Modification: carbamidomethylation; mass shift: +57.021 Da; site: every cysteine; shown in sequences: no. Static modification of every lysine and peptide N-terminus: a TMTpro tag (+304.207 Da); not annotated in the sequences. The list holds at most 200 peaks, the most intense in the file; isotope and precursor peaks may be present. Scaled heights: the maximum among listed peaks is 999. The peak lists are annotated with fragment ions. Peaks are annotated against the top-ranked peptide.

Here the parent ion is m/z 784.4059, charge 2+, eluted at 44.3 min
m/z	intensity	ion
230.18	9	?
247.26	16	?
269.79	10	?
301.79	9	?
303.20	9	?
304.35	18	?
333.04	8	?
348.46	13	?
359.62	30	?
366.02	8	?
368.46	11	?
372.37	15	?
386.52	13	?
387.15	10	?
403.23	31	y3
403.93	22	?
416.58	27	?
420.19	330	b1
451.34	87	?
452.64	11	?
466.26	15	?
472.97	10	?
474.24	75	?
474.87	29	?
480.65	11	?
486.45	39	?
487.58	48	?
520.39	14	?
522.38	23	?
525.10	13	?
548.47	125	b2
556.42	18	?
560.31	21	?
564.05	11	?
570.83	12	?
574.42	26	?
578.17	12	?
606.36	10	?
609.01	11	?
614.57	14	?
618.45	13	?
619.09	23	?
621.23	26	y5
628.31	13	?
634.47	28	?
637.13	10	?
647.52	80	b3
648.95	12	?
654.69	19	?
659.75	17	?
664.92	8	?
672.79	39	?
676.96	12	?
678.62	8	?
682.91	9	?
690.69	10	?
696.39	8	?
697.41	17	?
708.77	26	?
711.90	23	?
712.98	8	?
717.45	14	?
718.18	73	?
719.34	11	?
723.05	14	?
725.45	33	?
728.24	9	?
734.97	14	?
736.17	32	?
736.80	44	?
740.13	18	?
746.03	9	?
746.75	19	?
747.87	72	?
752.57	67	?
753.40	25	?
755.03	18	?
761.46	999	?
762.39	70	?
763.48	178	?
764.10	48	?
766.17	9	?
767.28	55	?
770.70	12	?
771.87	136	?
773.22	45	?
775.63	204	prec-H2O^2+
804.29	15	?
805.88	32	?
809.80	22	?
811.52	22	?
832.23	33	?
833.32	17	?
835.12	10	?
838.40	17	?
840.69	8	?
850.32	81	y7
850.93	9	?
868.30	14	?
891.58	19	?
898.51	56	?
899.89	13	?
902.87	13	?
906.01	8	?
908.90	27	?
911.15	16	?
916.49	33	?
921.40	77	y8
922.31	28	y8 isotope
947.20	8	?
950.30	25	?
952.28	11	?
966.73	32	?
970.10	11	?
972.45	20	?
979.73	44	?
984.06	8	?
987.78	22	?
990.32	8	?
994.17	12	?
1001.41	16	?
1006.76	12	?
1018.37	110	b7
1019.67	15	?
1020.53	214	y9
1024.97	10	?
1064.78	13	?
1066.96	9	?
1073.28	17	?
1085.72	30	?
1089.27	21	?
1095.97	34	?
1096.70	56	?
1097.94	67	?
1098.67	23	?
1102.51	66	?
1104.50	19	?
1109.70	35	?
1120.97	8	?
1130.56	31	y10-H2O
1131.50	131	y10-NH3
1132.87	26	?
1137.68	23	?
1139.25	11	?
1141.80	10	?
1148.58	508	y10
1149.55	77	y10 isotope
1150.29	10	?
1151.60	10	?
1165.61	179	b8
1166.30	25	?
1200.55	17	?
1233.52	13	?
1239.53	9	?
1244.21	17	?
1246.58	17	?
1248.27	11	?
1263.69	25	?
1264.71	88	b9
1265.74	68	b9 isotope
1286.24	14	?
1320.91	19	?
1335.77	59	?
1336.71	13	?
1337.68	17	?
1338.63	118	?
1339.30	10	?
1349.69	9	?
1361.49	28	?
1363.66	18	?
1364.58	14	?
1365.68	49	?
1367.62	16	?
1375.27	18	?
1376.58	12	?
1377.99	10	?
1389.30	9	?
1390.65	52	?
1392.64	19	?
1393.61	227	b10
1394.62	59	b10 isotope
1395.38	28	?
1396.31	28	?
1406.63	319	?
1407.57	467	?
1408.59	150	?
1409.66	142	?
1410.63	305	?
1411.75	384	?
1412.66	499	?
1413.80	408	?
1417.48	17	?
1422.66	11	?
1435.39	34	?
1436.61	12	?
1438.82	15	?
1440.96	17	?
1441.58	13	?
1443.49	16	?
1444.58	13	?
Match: DQVANS(fo)AFVER, probability 90%
Modified residues: formylation on S6; Formula: C61[13C]7H107N17[15N]2O23; Precursor mass error: +0.6 ppm; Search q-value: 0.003; From protein: Heat shock protein HSP 90-alpha (Hsp90aa1, P07901); Position in protein: 501-511; Precursor neutral mass: 1566.797 Da

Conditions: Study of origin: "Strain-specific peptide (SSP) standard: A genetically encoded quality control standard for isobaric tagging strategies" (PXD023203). In terms of species, the sample is from Mus musculus. The sample: material: liver; mixed channels: liver from 8 mouse strains (129S1/SvImJ, A/J, C57BL/6J, CAST/EiJ, NOD/ShiLtJ, NZO/HlLtJ, PWK/PhJ, WSB/EiJ). Enzymatic digestion was performed using trypsin. Peptides were fragmented with CID and the spectra were recorded on Orbitrap Eclipse. The fragment scans are low resolution (about ±0.5 m/z).